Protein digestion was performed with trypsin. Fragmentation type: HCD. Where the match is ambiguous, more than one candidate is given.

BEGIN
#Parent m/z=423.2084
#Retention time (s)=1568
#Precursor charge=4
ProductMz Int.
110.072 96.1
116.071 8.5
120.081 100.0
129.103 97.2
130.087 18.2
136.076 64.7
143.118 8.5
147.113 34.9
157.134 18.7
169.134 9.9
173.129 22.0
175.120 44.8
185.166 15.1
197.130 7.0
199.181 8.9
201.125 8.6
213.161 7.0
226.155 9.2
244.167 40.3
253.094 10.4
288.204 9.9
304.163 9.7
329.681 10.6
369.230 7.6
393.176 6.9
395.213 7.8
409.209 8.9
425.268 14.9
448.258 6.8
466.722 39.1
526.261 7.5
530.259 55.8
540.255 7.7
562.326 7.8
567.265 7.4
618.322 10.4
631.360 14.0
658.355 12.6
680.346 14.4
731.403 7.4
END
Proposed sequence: GRHDTIHDFYGFPK
Conf.: 0.99
Competing matches: none in contention
Modified residues: none
Theoretical neutral mass: 1688.8059 Da
Precursor mass error: -0.9 ppm
Bond coverage: 8 of 13
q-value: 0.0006
Order taken from the database: G1-T5, G11-F12
Marked peaks: 147.113 y1, 244.167 y2, 448.258 y4, 567.265 b5, 680.346 b6, 409.209 b7++, 466.722 b8++, 540.255 b9++, 129.103 y1-H2O, 130.087 y1-NH3, 226.155 y2-H2O, 253.094 HD internal, 110.072 Imm-H, 120.081 Imm-F, 136.076 Imm-Y